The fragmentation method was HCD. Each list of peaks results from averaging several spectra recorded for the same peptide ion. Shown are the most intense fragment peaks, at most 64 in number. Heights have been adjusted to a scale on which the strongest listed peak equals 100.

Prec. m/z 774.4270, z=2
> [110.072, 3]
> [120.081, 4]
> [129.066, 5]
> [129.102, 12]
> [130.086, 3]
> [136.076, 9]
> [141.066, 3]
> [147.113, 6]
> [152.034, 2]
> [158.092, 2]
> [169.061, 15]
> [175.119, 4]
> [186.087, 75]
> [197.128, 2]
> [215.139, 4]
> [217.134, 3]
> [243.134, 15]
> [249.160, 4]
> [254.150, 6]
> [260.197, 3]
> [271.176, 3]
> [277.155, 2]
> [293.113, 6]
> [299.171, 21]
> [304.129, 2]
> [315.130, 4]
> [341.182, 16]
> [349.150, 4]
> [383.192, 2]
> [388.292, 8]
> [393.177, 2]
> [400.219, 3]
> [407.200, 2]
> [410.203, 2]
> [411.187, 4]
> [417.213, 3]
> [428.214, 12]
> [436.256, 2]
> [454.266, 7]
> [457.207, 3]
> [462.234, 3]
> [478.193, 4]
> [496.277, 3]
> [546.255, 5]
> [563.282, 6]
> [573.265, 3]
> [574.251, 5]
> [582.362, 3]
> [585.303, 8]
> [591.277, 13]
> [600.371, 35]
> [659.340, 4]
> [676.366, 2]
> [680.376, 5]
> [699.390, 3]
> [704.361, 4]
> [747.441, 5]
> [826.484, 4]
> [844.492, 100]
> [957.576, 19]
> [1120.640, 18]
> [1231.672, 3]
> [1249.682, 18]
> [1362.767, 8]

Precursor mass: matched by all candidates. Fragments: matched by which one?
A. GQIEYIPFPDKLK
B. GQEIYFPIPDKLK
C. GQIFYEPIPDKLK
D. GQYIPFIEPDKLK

Answer: A (GQIEYIPFPDKLK). In terms of matched b and y ions, the counts are 15 for A, 11 for B, 8 for C and 8 for D.

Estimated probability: 99%
Explained peaks: 120.081 (imm. F) | 129.102 (y1-H2O) | 130.086 (y1-NH3) | 136.076 (imm. Y) | 147.113 (y1) | 158.092 (a2) | 169.061 (b2-NH3) | 186.087 (b2) | 215.139 (int IE-CO) | 243.134 (int IE) | 249.160 (int YI-CO) | 260.197 (y2) | 271.176 (a3) | 277.155 (int YI) | 293.113 (int EY) | 299.171 (b3) | 341.182 (int PDK) | 388.292 (y3) | 400.219 (a4) | 410.203 (b4-H2O) | 411.187 (b4-NH3) | 428.214 (b4) | 454.266 (int PDKL) | 457.207 (int PFPD) | 563.282 (a5) | 573.265 (b5-H2O) | 574.251 (b5-NH3) | 582.362 (y5-H2O) | 585.303 (int PFPDK) | 591.277 (b5) | 600.371 (y5) | 676.366 (a6) | 704.361 (b6) | 747.441 (y6) | 826.484 (y7-H2O) | 844.492 (y7) | 957.576 (y8) | 1120.640 (y9) | 1231.672 (y10-H2O) | 1249.682 (y10) | 1362.767 (y11)